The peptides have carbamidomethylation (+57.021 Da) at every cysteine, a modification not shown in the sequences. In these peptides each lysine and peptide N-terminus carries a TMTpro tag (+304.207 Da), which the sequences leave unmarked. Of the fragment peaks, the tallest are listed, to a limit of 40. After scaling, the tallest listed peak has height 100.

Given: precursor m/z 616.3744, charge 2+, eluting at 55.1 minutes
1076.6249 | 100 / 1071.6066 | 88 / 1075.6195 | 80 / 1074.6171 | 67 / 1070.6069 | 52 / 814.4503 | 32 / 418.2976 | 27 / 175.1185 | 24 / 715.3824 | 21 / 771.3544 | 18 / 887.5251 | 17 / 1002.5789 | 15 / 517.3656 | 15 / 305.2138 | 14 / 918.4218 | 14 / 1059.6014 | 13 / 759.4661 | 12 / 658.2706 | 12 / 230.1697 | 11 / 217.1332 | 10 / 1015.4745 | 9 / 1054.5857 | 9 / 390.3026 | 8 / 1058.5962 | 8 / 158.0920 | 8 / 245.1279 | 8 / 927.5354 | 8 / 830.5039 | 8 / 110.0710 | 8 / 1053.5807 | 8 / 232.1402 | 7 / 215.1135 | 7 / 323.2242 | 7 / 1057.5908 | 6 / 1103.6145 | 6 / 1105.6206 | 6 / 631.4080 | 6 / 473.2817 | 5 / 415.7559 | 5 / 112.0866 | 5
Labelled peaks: 175.1185 y1, 232.1402 y2, 473.2817 y5, 715.3824 y8, 814.4503 y9, 418.2976 b1, 517.3656 b2, 631.4080 b4, 759.4661 b5, 830.5039 b6, 887.5251 b7, 158.0920 y1-NH3, 215.1135 y2-NH3, 390.3026 a1, 112.0866 immonium R-NH3, 305.2138 tag ion
Peptide: LVGGQAGLGR
Certainty: high, 99%
Modifications: only the fixed ones | Molecular formula: C47[13C]7H95N15[15N]2O15 | Calculated monoisotopic mass: 1230.7369 Da | Precursor error: -2.2 ppm | Intensity explained: 28% | From protein: EMILIN-1 (EMILIN1, Q9Y6C2) | Protein positions: 779-788 | Species: Homo sapiens | Observed mass: 1230.734 Da | Order not shown by the fragments: none

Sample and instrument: Taxonomy: Homo sapiens. The proteins had been digested by trypsin. Precursors were fragmented using HCD; instrument: Orbitrap Exploris 480.